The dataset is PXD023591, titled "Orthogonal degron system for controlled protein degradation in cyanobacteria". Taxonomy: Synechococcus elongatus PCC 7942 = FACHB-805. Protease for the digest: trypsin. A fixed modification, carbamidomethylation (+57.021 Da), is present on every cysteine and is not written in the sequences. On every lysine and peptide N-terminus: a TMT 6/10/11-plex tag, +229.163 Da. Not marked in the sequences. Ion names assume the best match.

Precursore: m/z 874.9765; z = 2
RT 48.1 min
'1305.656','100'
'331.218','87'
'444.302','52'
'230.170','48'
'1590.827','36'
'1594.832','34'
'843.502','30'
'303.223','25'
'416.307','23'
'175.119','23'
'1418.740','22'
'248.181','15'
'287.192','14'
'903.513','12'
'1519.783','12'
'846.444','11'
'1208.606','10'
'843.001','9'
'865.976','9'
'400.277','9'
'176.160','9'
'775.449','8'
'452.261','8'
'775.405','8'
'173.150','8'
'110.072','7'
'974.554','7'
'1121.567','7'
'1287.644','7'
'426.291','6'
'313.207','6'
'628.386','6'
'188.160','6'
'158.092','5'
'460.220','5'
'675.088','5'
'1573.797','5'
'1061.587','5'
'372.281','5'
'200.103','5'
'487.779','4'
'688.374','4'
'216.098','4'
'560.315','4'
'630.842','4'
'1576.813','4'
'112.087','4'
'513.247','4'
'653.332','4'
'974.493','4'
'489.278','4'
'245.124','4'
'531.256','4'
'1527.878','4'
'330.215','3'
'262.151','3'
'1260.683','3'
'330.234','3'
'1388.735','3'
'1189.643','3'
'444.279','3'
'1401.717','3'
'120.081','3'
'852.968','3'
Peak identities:
1305.656 y12+
331.218 b1+
444.302 b2+
230.170 cleaved tag
303.223 a1+
416.307 a2+
175.119 y1+
1418.740 y13+
903.513 b6+
846.444 y8+
1208.606 y11+
865.976 precursor-H2O++
775.449 b5+
775.405 y7+
974.554 b7+
1121.567 y10+
1287.644 y12-H2O+
426.291 b2-H2O+
628.386 b4+
158.092 y1-NH3+
460.220 internal PSFQ
1061.587 b8+
200.103 internal QA
688.374 y6+
216.098 internal SQ
560.315 y5+
112.087 R-NH3 immonium
653.332 y12++
974.493 y9+
489.278 y4+
245.124 y2-NH3+
531.256 internal PSFQA
262.151 y2+
1260.683 b10+
1388.735 b11+
1189.643 b9+
1401.717 y13-NH3+
120.081 F immonium
Possible peptides:
- TLPSFQASQAQVSR - very high
Mods: only the fixed ones
Formula: C73[13C]4H126N21[15N]O24
Bond coverage: 13 of 13
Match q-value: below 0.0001
From protein: Pyruvate dehydrogenase E1 component subunit alpha (pdhA, Q31LU5)
Location: 6-19
Taxon: Synechococcus elongatus
Neutral mass: 1747.938 Da